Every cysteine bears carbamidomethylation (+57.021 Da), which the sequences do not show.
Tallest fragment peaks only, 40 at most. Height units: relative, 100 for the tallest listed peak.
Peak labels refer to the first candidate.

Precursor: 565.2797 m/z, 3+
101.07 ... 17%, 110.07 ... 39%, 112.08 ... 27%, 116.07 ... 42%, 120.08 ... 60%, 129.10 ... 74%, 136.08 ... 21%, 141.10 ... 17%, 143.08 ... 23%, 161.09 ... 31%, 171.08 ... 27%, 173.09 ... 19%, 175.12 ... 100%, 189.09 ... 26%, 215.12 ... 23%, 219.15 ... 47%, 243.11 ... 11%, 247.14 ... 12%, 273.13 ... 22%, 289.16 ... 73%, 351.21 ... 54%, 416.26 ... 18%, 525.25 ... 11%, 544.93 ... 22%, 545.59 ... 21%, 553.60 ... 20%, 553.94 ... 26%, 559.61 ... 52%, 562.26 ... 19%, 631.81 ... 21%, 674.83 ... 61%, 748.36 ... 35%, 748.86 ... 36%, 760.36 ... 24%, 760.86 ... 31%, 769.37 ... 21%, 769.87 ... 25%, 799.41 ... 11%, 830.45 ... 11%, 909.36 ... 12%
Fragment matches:
- 175.12: y1
- 416.26: y3
- 351.21: y5++
- 674.83: y12++
- 748.36: y13++
- 562.26: b4
- 760.36: b13++
- 799.41: y6-NH3
- 559.61: precursor-NH3+++
- 101.07: Q immonium
- 120.08: F immonium
- 748.86: y13++ M+1
- 760.86: b13++ M+1
Putative IDs:
* [+42.0106]-RFSEGTSADREIQR [0.35]
* none of these [0.65]

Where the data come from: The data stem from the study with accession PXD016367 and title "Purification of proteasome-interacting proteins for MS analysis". Species sampled: Homo sapiens. Sample conditions: strain: HCT116; material: cells; genotype: PSMD6-EGFP-3xFLAG knock-in (homozygous); treatment: formaldehyde cross-linking 0.2%; extract: anti-FLAG pull-down, FLAG peptide elution. enzyme=trypsin. The measurements used Q Exactive as the mass spectrometer and HCD for fragmentation.